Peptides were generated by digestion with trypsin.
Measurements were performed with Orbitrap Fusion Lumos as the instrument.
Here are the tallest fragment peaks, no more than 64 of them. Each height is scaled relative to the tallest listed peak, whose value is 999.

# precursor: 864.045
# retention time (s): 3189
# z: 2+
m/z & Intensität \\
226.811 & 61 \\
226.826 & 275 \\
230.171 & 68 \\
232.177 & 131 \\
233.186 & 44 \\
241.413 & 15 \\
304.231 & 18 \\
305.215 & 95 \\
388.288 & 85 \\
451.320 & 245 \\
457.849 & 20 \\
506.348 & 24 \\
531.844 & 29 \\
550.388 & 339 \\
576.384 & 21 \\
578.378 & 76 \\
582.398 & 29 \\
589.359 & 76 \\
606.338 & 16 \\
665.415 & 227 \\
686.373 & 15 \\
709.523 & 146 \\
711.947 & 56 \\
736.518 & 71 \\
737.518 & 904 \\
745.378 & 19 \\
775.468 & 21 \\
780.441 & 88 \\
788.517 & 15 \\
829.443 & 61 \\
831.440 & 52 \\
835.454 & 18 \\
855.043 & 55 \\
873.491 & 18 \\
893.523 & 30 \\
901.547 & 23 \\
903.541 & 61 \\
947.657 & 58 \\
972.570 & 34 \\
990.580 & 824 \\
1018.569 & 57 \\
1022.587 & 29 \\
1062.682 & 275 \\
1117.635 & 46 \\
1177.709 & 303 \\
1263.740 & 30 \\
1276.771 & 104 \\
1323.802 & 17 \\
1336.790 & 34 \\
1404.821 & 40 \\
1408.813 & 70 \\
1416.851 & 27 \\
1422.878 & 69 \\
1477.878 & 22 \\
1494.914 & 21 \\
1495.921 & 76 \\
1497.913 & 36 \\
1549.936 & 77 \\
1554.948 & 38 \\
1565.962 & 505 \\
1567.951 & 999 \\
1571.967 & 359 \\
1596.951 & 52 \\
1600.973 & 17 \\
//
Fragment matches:
| m/z | ion |
|---|---|
| 451.320 | y1 +K(+304.21) |
| 550.388 | y2 +V |
| 665.415 | y3 +D |
| 780.441 | y4 +D |
| 893.523 | y5 +L |
| 990.580 | y6 +P |
| 737.518 | b1 +(+304.21)-K(+304.21) |
| 947.657 | b3 +PL |
| 1062.682 | b4 +D |
| 531.844 | b4 2+ |
| 1177.709 | b5 +D |
| 589.359 | b5 2+ |
| 1276.771 | b6 +V |
| 972.570 | y6-H2O |
| 709.523 | a1 |
| 855.043 | parent-H2O 2+ |
| 305.215 | whole tag |
Potential peptides:
  (+304.21)-K(+304.21)PLDDVK(+304.21) (0.99)
Modifications: a TMTpro tag on the N-terminus, a TMTpro tag on K1 and a TMTpro tag on K7 | Chemical formula: C60[13C]21H138N12[15N]6O21 | Share of listed intensity explained: 49% | Bonds covered: 6 of 6 | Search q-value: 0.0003 | Precursor neutral mass: 1726.075 Da